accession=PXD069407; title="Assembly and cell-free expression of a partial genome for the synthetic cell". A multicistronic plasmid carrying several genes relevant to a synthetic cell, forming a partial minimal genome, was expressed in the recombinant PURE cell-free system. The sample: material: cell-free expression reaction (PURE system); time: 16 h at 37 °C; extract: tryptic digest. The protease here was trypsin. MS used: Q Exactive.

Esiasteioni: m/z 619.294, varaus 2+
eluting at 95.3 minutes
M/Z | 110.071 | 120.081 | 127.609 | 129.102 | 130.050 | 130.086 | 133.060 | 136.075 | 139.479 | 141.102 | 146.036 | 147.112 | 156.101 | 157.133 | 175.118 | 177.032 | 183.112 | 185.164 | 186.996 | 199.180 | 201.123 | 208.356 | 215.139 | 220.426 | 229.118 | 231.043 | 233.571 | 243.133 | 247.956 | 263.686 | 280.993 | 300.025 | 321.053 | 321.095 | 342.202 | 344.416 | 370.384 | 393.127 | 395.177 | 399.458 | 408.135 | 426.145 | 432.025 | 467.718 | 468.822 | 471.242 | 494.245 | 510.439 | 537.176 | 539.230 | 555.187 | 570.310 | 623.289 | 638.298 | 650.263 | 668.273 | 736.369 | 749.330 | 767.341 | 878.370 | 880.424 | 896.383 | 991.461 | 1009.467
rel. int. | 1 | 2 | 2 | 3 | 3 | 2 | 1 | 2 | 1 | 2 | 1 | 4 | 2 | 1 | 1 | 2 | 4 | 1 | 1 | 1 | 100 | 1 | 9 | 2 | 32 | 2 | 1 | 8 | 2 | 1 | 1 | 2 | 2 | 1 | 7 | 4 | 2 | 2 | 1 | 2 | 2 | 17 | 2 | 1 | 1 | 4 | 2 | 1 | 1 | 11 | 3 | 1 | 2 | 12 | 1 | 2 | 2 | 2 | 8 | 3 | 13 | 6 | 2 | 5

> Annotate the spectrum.
147.112 -> y1, 555.187 -> y2, 668.273 -> y3, 767.341 -> y4, 896.383 -> y5, 1009.467 -> y6, 229.118 -> b2, 342.202 -> b3, 471.242 -> b4, 570.310 -> b5, 129.102 -> y1-H2O, 130.086 -> y1-NH3, 537.176 -> y2-H2O, 650.263 -> y3-H2O, 749.330 -> y4-H2O, 878.370 -> y5-H2O, 991.461 -> y6-H2O, 201.123 -> a2, 215.139 -> int LE-CO, 243.133 -> int LE

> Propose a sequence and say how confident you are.
DILEVIC[+305.0682]K [90%]